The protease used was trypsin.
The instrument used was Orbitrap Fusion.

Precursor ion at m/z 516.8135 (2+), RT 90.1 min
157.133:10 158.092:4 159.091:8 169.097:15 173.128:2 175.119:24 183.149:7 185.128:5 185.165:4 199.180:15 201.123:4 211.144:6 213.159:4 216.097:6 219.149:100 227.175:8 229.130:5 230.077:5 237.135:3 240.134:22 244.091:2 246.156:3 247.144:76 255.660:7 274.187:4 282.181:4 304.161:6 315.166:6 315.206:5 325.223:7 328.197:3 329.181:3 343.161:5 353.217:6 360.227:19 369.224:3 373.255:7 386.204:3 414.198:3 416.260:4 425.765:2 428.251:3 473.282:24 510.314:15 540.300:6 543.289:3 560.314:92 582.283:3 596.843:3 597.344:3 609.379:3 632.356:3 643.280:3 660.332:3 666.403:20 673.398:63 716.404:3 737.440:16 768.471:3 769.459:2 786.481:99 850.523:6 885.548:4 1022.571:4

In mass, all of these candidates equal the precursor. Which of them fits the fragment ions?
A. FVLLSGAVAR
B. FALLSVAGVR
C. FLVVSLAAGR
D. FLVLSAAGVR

It is A, FVLLSGAVAR. Matches (b and y ions) = 10 for A, 3 for B, 4 for C and 7 for D.

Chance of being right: 0.99
Fragment assignments: a2 at 219.149, y8 at 786.481, y6 at 560.314, b2 at 247.144, y7 at 673.398, y1 at 175.119, y5 at 473.282, b3 at 360.227, int LL-CO at 199.180, int LL at 227.175, int SGA at 216.097, int SGAV at 315.166, b2-H2O at 229.130, y9 at 885.548, int VL-CO at 185.165, int LS at 201.123, int VL at 213.159, y1-NH3 at 158.092, y4 at 416.260, y3-NH3 at 328.197, y2 at 246.156, y6-NH3 at 543.289, y8-H2O at 768.471, int LSGA at 329.181, int LS-CO at 173.128, b8-H2O at 769.459
Looks chimeric with: LPAAIGGDLAGVHVVR/3 at m/z 515.64, with b2 at 211.144, y2 at 274.187, b3 at 282.181, b4 at 353.217, y3 at 373.255, y4 at 510.314, y5 at 609.379, y6 at 666.403, y7 at 737.440, y8 at 850.523, y10 at 1022.571